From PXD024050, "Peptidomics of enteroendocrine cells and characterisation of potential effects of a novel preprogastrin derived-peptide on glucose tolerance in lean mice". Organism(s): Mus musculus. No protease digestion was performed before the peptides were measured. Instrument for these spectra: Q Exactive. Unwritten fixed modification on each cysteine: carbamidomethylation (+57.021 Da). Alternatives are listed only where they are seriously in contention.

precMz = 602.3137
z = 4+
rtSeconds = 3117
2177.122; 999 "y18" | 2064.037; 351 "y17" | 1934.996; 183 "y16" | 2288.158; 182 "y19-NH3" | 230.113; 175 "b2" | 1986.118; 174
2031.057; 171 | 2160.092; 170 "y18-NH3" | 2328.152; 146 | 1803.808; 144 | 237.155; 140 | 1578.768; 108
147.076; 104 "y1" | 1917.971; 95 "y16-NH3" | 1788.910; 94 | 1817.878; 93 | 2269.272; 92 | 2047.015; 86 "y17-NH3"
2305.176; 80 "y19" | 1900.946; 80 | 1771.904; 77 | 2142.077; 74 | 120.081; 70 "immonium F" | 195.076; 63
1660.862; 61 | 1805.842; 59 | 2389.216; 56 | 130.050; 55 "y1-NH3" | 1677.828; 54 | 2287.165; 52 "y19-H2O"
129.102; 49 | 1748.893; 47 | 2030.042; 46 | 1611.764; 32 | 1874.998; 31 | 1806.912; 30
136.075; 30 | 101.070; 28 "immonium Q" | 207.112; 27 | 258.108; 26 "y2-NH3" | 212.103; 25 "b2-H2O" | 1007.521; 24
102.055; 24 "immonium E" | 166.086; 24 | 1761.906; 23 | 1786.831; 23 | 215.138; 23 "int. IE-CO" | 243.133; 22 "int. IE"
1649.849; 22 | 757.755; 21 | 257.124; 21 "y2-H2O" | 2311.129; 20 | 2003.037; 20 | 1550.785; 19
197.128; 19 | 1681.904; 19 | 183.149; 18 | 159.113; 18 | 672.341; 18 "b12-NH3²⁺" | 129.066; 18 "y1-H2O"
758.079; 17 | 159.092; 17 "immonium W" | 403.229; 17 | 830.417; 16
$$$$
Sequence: TQIEWFRAGSALNRMKELQQ
Reliability: 90%
Chemical formula: C105H168N32O31S | Mass error: -0.7 ppm | Matched intensity: 55% | Protein: Aconitate hydratase, mitochondrial (Aco2, Q99KI0) | Measured neutral mass: 2405.226 Da | Stretches of unproven order: W5-Q19